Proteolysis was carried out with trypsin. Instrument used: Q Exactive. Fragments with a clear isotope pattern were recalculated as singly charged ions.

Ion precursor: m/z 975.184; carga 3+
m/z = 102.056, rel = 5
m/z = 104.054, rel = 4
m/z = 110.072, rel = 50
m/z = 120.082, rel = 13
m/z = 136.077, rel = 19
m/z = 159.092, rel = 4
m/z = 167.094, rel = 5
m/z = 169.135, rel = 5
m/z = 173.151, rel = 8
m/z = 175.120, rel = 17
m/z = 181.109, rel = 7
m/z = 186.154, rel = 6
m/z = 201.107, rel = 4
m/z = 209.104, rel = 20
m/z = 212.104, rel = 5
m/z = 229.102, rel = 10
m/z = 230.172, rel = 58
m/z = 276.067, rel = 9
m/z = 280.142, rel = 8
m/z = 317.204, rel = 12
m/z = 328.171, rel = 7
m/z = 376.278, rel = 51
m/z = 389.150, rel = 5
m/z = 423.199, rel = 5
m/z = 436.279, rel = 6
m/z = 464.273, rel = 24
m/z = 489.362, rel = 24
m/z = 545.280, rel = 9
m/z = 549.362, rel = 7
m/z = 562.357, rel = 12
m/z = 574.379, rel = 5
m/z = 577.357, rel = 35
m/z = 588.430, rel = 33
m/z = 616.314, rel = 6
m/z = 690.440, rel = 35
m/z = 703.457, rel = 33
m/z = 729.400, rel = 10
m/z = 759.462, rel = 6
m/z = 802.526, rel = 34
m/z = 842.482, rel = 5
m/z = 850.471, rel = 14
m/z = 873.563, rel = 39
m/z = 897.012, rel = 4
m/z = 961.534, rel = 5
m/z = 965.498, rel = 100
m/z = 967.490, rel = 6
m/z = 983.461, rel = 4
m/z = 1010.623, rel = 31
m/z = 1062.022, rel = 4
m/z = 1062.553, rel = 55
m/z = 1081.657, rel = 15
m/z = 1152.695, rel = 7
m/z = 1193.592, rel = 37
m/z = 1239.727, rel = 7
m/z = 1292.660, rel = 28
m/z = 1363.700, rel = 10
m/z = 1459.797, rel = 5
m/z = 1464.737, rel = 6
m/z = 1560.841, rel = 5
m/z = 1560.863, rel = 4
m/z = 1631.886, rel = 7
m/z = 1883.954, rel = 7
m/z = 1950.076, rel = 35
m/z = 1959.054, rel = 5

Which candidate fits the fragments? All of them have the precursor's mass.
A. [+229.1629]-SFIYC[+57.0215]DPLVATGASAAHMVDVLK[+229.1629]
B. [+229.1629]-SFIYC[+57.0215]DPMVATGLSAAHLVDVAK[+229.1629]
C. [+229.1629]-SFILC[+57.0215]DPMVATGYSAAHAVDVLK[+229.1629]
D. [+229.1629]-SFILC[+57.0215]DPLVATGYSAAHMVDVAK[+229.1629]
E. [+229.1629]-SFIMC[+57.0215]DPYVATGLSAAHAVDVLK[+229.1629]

Candidate C.

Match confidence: 0.99
Explained peaks:
b6 965.498
cleaved tag 230.172
b7 1062.553
y1 376.278
immonium H 110.072
y6 873.563
b8 1193.592
b3 577.357
b4 690.440
y5 802.526
y3 588.430
y4 703.457
y7 1010.623
b9 1292.660
b2 464.273
y2 489.362
int AH 209.104
immonium Y 136.077
y8 1081.657
b5 850.471
immonium F 120.082
b1 317.204
b10 1363.700
int PM 229.102
int C[+57.0215]D 276.067
int AAH 280.142
a3 549.362
int PMV 328.171
y14 1631.886
y9 1152.695
int AH-CO 181.109
y10 1239.727
a2 436.279
b11 1464.737
int LC[+57.0215]D 389.150
y17 1959.054
int HAVD 423.199
immonium M 104.054
int PM-CO 201.107
y13 1560.863